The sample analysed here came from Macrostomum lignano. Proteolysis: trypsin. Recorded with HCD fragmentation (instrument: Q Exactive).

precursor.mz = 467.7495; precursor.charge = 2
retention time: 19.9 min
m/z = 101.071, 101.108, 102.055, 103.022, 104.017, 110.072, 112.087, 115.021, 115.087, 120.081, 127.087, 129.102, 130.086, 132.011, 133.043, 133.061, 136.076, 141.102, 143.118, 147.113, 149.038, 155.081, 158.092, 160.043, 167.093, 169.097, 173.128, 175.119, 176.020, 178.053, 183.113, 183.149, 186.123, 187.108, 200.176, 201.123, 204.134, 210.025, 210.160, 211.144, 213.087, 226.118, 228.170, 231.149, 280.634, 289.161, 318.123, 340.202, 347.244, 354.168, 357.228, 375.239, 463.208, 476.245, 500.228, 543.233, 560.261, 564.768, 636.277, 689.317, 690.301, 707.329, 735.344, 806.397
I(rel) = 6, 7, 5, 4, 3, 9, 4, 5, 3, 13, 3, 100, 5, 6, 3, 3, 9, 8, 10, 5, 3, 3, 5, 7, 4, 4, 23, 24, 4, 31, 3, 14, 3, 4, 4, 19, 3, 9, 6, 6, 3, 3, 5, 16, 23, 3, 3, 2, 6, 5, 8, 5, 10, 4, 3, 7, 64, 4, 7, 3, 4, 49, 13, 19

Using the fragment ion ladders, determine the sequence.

From precursor m/z 467.7495 and charge 2+, the neutral mass comes to 933.484 Da.

In the y series, reading runs from the C-terminus and begins at water plus a proton (19.018):
y1 175.119: +156.101 = R
y 463.208: +288.089 = a gap that may be C(+57.02) + Q (this step gives no order)
y 560.261: +97.053 = P
y 707.329: +147.068 = F
y 806.397: +99.068 = V
From the last y ion up to MH+: 128.09 = K

Here is the b series, read from the N-terminus and starting from a proton (1.007):
b2 228.170: +227.163 = a gap that may be K + V (this step gives no order)
b3 375.239: +147.069 = F

So far the sequence reads KVFP[gap 288.089]R, with masses in place of the unread parts.

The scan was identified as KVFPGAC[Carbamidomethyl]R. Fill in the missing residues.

288.089: GAC[Carbamidomethyl], 288.089 by calculation
Its calculated mass is 933.485 Da, and the precursor gives 933.484.

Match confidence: 0.99
Fragment matches: 175.119 = y1 | 463.208 = y4 | 560.261 = y5 | 280.634 = y5^2 | 707.329 = y6 | 354.168 = y6^2 | 806.397 = y7 | 228.170 = b2 | 375.239 = b3 | 158.092 = y1-NH3 | 318.123 = y2-NH3 | 543.233 = y5-NH3 | 690.301 = y6-NH3 | 210.160 = b2-H2O | 211.144 = b2-NH3 | 357.228 = b3-H2O | 101.108 = a1 | 200.176 = a2 | 347.244 = a3 | 127.087 = int(PG-CO) | 155.081 = int(PG) | 226.118 = int(PGA) | 112.087 = immonium R-NH3 | 120.081 = immonium F | 133.043 = immonium C(cam)